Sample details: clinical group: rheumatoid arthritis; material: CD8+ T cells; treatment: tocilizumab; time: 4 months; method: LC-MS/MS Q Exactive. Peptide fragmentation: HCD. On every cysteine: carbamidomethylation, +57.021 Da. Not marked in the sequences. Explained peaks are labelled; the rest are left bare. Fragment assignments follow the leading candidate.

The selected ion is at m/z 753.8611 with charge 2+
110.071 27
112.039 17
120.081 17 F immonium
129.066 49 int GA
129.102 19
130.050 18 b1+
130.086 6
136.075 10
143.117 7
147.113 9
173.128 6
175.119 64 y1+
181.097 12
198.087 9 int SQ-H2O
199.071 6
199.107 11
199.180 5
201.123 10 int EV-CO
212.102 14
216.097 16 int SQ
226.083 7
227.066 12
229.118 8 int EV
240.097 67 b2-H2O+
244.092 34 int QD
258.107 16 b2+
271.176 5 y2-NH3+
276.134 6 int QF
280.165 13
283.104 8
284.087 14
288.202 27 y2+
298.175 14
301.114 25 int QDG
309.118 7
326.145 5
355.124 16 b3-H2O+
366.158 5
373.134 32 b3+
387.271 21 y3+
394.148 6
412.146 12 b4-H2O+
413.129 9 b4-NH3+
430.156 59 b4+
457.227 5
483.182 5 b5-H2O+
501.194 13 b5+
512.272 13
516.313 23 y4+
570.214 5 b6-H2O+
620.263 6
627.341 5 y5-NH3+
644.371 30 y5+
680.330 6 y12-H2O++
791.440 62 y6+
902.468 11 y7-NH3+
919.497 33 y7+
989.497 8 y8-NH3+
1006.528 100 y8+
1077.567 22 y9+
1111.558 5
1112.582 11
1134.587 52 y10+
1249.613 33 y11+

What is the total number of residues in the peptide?
Peptide length = 13 residues.

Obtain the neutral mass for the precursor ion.
It is 1505.708 Da, since (m/z − 1.00728) × 2 gives that value.

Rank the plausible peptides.
[Acetyl]-SQDGASQFQEVIR
Assignment confidence: 0.99

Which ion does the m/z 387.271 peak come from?
What appears at m/z 387.271 is y3+, namely the last 3 residues (VIR), charge 1+.

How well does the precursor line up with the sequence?
Theoretical m/z 753.8628; mass error -2.2 ppm.

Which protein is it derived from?
UTP--glucose-1-phosphate uridylyltransferase (UGP2, Q16851), residues 13 to 25.

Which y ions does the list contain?
y1, y2, y3, y4, y5, y6, y7, y8, y9, y10 and y11.